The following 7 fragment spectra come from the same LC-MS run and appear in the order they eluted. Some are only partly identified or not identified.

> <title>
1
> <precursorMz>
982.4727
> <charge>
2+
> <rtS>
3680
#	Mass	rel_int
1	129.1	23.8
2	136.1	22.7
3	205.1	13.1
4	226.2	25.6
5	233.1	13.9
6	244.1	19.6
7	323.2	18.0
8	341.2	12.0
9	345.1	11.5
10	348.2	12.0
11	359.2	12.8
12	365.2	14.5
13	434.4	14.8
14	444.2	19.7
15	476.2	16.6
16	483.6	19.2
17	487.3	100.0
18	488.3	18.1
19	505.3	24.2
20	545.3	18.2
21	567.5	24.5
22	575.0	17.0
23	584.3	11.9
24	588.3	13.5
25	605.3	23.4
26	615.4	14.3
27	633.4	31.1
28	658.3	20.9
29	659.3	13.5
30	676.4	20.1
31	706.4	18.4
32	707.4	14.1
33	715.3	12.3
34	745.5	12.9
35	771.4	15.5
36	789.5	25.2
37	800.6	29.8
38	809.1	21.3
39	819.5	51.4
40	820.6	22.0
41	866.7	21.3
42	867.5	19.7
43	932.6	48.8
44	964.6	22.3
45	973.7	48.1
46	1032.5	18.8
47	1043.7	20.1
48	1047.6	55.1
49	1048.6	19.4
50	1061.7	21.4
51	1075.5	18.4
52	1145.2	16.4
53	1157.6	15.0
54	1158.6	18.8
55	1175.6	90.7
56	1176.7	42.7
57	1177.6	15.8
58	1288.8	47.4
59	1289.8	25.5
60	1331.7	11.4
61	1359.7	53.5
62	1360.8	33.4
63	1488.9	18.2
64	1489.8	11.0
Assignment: MTDQEAIQDLWQW(ox)RK
Reliability: 75%
Not ruled out: none of these (25%)
Annotation:
y1-H2O: 129.1
a2: 205.1
b2: 233.1
b3: 348.2
b4: 476.2
y3-H2O: 487.3
y3-H2O+i: 488.3
y3: 505.3
b5-NH3: 588.3
b5: 605.3
y4-H2O: 615.4
y4: 633.4
b6-H2O: 658.3
b6: 676.4
b7-H2O: 771.4
b7: 789.5
y12²⁺: 809.1
y5: 819.5
y5+i: 820.6
y13²⁺: 866.7
y6: 932.6
precursor-H2O²⁺: 973.7
b9: 1032.5
y7: 1047.6
y7+i: 1048.6
y8-H2O: 1157.6
y8-NH3: 1158.6
y8: 1175.6
y8+i: 1176.7
y9: 1288.8
y9+i: 1289.8
b11: 1331.7
y10: 1359.7
y10+i: 1360.8
y11: 1488.9
y11+i: 1489.8

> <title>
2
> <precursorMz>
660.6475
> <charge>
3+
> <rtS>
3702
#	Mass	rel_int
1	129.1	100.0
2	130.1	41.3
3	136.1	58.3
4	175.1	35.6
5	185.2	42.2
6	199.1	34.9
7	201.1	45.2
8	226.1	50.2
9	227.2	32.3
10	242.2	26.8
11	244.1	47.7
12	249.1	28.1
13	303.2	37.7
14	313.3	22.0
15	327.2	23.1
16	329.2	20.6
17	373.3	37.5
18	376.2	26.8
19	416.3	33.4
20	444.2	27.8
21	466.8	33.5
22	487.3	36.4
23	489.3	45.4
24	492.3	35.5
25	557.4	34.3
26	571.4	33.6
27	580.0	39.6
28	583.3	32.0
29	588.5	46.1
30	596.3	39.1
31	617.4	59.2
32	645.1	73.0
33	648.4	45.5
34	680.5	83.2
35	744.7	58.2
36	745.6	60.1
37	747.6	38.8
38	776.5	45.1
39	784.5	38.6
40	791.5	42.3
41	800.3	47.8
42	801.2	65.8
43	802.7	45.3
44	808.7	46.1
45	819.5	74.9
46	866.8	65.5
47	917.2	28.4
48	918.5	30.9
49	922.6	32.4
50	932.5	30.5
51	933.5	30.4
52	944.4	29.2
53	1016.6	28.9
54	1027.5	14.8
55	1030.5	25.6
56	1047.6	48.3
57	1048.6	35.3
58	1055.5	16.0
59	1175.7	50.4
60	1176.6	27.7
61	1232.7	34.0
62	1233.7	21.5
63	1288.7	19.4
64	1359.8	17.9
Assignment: M(ox)TDQEAIQDLW(ox)QWRK
Reliability: 90%
Theoretical neutral mass: 1978.9207 Da
Annotation:
y1-H2O: 129.1
b2: 249.1
y2: 303.2
y3: 489.3
b4: 492.3
y8²⁺: 588.5
y4: 617.4
y9²⁺: 645.1
y10²⁺: 680.5
y5: 819.5
y13²⁺: 866.8
y14²⁺: 917.2
y6: 932.5
b9-H2O: 1030.5
y7: 1047.6
y7+i: 1048.6
y8: 1175.7
y8+i: 1176.6
y9: 1288.7
y10: 1359.8

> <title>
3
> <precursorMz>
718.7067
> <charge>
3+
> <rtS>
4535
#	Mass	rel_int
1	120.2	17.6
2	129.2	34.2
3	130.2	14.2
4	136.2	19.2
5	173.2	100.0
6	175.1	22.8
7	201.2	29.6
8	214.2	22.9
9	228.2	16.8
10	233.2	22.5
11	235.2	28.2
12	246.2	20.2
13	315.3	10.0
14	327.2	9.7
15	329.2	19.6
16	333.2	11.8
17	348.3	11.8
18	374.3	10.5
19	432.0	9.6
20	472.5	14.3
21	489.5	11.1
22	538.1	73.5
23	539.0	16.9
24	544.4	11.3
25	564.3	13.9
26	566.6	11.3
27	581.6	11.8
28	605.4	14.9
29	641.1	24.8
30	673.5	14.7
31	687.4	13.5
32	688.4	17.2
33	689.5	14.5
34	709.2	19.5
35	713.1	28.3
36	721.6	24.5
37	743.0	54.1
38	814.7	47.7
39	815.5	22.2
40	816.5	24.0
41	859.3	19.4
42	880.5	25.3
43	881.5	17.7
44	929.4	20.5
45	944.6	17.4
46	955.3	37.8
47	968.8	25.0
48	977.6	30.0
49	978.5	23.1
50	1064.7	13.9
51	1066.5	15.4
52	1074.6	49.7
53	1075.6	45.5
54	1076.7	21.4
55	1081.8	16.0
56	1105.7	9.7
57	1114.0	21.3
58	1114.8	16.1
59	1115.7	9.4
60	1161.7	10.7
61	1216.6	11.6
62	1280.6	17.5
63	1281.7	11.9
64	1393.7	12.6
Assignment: TVQVVPHITDAIQEW(diox)VMR
Reliability: 70%
Not ruled out: TVQVVPHITDAIQEWVM(diox)R (20%)
Annotation under the best match:
a2: 173.2
y1: 175.1
b2: 201.2
b3: 329.2
b11²⁺ or y9-H2O²⁺: 581.6
y4-H2O: 605.4
y10²⁺: 641.1
precursor-H2O³⁺: 713.1
y13²⁺: 814.7
y6: 880.5
y6+i: 881.5
y16²⁺: 977.6
y8: 1064.7
b11: 1161.7
y10: 1280.6
y10+i: 1281.7
y11: 1393.7

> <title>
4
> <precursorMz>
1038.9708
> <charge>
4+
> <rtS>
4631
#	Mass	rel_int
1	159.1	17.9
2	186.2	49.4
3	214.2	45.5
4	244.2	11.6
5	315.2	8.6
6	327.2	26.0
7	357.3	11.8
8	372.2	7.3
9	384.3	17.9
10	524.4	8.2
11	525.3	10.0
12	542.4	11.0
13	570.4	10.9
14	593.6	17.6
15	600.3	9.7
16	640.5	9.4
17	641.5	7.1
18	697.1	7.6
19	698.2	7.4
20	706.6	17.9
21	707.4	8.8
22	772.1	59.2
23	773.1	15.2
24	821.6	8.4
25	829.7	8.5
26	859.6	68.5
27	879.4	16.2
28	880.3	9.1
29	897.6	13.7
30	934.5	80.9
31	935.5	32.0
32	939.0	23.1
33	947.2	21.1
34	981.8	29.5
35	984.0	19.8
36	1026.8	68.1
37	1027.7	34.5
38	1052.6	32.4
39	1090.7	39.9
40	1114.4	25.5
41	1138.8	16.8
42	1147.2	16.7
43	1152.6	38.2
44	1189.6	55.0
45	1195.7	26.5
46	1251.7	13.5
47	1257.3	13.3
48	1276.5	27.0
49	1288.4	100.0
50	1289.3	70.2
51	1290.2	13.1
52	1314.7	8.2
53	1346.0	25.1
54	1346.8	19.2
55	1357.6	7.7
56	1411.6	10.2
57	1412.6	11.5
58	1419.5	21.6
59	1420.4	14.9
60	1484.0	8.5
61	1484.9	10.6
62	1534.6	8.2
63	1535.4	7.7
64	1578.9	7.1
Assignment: NVLGWQDANSTEFDPTTSHPVVVDMPEHN(deam)PGQMGGTMR
Reliability: 60%
Not ruled out: NVLGWQDANSTEFDPTTSHPVVVDMPEHNPGQ(deam)MGGTMR (25%); NVLGWQDANSTEFDPTTSHPVVVDMPEHNPGQMGGTMR(cit) (5%)
Annotation under the best match:
imm. W: 159.1
a2: 186.2
b2: 214.2
b3: 327.2
b4: 384.3
y10²⁺: 525.3
a5: 542.4
b5: 570.4
y24³⁺: 859.6
y9: 934.5
y9+i: 935.5
b17²⁺: 939.0
y26³⁺: 947.2
y19²⁺: 1026.8
y29³⁺: 1052.6
y30³⁺ or b20-H2O²⁺: 1090.7
y31³⁺: 1114.4
y32³⁺: 1152.6
y22²⁺: 1189.6
y34³⁺: 1257.3
y35³⁺: 1276.5
y24²⁺: 1288.4
y25²⁺: 1346.0
y13: 1412.6
y26²⁺ or b26²⁺: 1419.5
y27²⁺ or b27²⁺: 1484.0
y28²⁺: 1534.6

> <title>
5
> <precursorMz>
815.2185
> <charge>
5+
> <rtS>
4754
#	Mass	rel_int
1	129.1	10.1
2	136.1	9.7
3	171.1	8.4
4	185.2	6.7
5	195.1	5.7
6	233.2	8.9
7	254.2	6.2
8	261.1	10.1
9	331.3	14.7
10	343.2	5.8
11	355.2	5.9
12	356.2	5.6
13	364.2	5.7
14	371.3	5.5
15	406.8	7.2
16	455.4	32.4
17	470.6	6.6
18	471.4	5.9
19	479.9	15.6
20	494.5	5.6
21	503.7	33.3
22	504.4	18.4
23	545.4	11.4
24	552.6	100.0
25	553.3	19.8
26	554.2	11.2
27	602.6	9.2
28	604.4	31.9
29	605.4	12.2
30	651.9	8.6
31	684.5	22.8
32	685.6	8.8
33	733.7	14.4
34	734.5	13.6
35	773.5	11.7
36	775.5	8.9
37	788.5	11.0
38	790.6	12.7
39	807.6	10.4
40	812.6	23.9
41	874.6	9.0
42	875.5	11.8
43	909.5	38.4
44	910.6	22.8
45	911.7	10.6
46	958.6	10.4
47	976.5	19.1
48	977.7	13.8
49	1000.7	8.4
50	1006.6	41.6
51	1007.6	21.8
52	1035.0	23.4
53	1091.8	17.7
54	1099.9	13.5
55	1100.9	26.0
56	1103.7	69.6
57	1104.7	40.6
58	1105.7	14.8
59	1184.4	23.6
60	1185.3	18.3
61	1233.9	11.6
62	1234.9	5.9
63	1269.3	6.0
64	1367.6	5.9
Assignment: RQAFTPSSTMMEVFLQEKSPAVATSTAAPPPPSSPLPSK isolated at M+1
Reliability: 99%
Theoretical neutral mass: 4070.0493 Da
Annotation:
y1-H2O or a1: 129.1
y3: 331.3
y8²⁺: 406.8
y9²⁺: 455.4
y10²⁺: 503.7
y11²⁺: 552.6
b5: 604.4
b5+i: 605.4
b12²⁺: 684.5
b7: 788.5
b14²⁺: 807.6
y8: 812.6
b8: 875.5
y9: 909.5
y9+i: 910.6
b9-H2O: 958.6
b9: 976.5
b9+i: 977.7
y10: 1006.6
y10+i: 1007.6
y11: 1103.7
y11+i: 1104.7
b21²⁺: 1184.4
b22²⁺: 1233.9
b23²⁺: 1269.3
b12: 1367.6

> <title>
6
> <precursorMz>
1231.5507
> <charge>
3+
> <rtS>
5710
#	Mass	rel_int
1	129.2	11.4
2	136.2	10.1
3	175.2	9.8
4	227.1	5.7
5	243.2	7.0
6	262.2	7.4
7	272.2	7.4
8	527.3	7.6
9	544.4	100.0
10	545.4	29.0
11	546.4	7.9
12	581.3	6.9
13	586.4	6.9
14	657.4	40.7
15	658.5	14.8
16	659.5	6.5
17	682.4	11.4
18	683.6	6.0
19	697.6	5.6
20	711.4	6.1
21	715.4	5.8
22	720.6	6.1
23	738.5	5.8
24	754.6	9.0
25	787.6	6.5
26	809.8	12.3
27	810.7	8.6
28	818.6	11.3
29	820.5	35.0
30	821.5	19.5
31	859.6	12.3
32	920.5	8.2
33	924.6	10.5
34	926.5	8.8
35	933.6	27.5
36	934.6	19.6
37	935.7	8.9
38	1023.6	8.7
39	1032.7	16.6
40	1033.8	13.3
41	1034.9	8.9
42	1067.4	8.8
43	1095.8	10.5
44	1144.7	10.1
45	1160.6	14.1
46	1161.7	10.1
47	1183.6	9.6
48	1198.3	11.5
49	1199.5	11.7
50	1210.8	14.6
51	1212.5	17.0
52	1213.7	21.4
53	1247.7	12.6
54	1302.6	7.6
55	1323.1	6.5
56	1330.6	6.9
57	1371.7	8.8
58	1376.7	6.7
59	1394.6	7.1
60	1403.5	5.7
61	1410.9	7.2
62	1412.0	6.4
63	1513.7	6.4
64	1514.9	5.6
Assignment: QGM(ox)SHGELSSEAYNQVWEECYSQVLYLPGQSR isolated at M+1
Reliability: 55%
Not ruled out: QGM(ox)SHGELSSEAYN(deam)QVWEECYSQVLYLPGQSR (25%); QGM(ox)SHGELSSEAYNQ(deam)VWEECYSQVLYLPGQSR (5%); none of these (15%)
Annotation under the best match:
imm. Y: 136.2
y1: 175.2
y2: 262.2
y5-NH3: 527.3
y5: 544.4
y5+i: 545.4
y6: 657.4
y6+i: 658.5
b13²⁺: 697.6
a7: 715.4
b14²⁺: 754.6
b15²⁺: 818.6
y7: 820.5
y7+i: 821.5
b9-NH3: 926.5
y8: 933.6
y8+i: 934.6
y9: 1032.7
y9+i: 1033.8
y10: 1160.6
y10+i: 1161.7
b12-H2O: 1212.5
y11: 1247.7
b23²⁺: 1330.6
b13-NH3: 1376.7
y12: 1410.9
y12+i: 1412.0
y13: 1513.7

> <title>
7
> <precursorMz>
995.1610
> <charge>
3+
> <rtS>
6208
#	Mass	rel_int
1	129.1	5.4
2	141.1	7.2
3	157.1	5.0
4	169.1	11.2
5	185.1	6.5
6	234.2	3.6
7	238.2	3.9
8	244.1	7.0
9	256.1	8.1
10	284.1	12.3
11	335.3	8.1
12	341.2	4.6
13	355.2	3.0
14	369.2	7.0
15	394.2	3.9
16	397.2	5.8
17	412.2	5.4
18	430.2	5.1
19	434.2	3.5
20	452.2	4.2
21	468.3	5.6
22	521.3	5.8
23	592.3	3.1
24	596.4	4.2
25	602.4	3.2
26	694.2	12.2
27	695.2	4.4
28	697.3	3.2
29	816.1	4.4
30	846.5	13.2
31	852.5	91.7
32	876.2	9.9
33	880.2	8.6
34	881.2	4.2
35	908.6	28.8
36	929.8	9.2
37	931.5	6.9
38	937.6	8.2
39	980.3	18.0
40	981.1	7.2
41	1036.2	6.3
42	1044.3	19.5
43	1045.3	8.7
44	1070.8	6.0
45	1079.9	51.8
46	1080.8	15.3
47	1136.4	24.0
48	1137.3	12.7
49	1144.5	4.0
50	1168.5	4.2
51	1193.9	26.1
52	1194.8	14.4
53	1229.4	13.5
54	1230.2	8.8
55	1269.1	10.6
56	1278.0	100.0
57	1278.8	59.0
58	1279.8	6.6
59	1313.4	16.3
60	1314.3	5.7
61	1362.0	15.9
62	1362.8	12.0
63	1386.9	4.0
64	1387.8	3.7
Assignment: SSSPAPADIAQTVQEDLRTFSW(kyn)ASVTSK
Reliability: 80%
Not ruled out: none of these (20%)
Annotation:
y1-H2O: 129.1
b2-H2O: 157.1
b3-H2O: 244.1
y3: 335.3
b4-H2O: 341.2
b5-H2O: 412.2
b5: 430.2
y4: 434.2
y5: 521.3
y6: 592.3
y12²⁺: 694.2
y14²⁺: 816.1
y23³⁺ or y8-NH3: 852.5
y24³⁺: 876.2
y15²⁺: 880.2
y16²⁺: 929.8
y17²⁺: 980.3
y18²⁺: 1044.3
y19²⁺: 1079.9
y20²⁺: 1136.4
y21²⁺: 1193.9
y22²⁺: 1229.4
y23-NH3²⁺ or y23-H2O²⁺: 1269.1
y23²⁺: 1278.0
y24²⁺: 1313.4
y25²⁺: 1362.0
y12: 1386.9
y12+i: 1387.8

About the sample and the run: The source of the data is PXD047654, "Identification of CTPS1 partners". The sample was obtained from Homo sapiens. The digesting enzyme was trypsin. MS/MS on Orbitrap Fusion, fragmentation by HCD. MS2 resolution: low (0.5 m/z tolerance).